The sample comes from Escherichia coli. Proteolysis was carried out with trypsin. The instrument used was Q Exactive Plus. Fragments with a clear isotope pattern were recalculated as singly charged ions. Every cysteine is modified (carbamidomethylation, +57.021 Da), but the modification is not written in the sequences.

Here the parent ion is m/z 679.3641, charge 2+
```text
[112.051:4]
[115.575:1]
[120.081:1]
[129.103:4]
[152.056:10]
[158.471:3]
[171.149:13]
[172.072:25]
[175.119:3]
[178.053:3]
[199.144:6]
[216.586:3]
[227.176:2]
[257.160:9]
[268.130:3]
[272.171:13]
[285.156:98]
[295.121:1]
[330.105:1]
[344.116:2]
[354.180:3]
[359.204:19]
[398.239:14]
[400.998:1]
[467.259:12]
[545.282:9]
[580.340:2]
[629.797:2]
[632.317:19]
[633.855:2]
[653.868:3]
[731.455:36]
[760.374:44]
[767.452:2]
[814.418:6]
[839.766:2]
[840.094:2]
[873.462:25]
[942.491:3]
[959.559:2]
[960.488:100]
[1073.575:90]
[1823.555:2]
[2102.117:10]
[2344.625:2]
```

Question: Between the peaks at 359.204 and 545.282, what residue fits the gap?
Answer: Observed 186.078, residue mass 186.079, matched to tryptophan (W).

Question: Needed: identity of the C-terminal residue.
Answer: R (arginine).

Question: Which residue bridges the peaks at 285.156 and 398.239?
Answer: The gap comes to 113.083. The residue that fits is leucine or isoleucine (L/I), residue mass 113.084.

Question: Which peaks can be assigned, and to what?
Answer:
- 172.072: b2
- 175.119: y1
- 227.176: int(LL)
- 257.160: a3
- 268.130: b3-NH3
- 272.171: y2
- 285.156: b3
- 359.204: y3
- 398.239: b4
- 467.259: b5-H2O
- 545.282: y4
- 580.340: b6-H2O
- 632.317: y5
- 760.374: y6
- 873.462: y7
- 942.491: y8-H2O
- 960.488: y8
- 1073.575: y9

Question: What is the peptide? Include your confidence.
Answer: NGLLSIQSWSPR (99%)

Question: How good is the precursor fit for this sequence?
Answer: The calculated m/z equals 679.3648; accordingly, the error equals -1.0 ppm.

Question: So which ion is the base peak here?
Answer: Ion y8 is the peak at m/z 960.488: the last 8 residues (SIQSWSPR), charge 1+.

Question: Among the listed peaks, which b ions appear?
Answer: b2, b3 and b4.

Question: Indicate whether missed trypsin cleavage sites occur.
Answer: Missed sites: 0.